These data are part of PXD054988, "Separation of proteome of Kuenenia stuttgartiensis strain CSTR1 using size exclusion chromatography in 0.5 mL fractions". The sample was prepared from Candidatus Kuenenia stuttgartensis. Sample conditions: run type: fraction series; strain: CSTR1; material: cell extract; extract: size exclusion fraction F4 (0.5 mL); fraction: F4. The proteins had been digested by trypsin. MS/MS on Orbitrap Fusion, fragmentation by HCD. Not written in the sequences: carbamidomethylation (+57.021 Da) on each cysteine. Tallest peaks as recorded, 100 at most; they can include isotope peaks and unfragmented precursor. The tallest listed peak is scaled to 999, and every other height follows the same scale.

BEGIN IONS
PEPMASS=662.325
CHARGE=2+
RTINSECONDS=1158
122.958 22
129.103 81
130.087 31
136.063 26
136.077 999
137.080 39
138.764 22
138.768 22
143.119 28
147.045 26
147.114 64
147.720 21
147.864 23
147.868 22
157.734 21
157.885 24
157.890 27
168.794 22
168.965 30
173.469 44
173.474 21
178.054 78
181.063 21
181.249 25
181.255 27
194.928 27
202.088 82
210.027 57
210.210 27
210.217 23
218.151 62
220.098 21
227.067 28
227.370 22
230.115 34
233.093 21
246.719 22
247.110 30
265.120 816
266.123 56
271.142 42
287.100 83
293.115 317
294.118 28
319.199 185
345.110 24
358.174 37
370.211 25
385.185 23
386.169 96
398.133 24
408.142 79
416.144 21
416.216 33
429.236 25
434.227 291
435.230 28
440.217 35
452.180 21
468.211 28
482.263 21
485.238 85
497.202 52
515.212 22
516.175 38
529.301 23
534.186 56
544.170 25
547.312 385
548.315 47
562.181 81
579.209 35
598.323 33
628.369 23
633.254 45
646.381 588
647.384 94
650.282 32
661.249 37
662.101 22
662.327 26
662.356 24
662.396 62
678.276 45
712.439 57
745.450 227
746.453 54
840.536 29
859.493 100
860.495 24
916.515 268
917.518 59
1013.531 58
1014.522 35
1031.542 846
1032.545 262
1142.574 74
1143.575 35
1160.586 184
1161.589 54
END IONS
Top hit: YEDGNVVIDTAK
ID confidence: 99%
Alternatives: none in contention
Elemental formula: C57H90N14O22; Calculated mass: 1322.6354 Da; Bond coverage: 11 of 11; Protein match: Iron-sulfur protein (cooF, Q1PWC2); Protein's organism: Kuenenia stuttgartiensis; Order not fixed by the main ion series: none
Annotation: y1 +K (147.11); y2 +A (218.15); y3 +T (319.20); y4 +D (434.23); y5 +I (547.31); y6 +V (646.38); y7 +V (745.45); y8 +N (859.49); y9 +G (916.52); y10 +D (1031.54); y11 +E (1160.59); b2 +YE (293.12); b3 +D (408.14); b5 +GN (579.21); b6 +V (678.28); y1-H2O (129.10); y1-NH3 (130.09); y4-H2O (416.22); y5-H2O (529.30); y6-H2O (628.37); y10-H2O (1013.53); y10-NH3 (1014.52); y11-H2O (1142.57); b5-NH3 (562.18); a2 (265.12); a6 (650.28); precursor 2+ (662.33); internal GNV (271.14); internal DGN (287.10); internal GNVV (370.21); internal DGNV (386.17); internal EDGN (416.14); internal VIDT (429.24); Imm-Y (136.08); Imm-Y isotope (137.08); a2 isotope (266.12); b2 isotope (294.12); y4 isotope (435.23); y5 isotope (548.32); y6 isotope (647.38); y7 isotope (746.45); y8 isotope (860.50); y9 isotope (917.52); y10 isotope (1032.55); y11-H2O isotope (1143.58); y11 isotope (1161.59)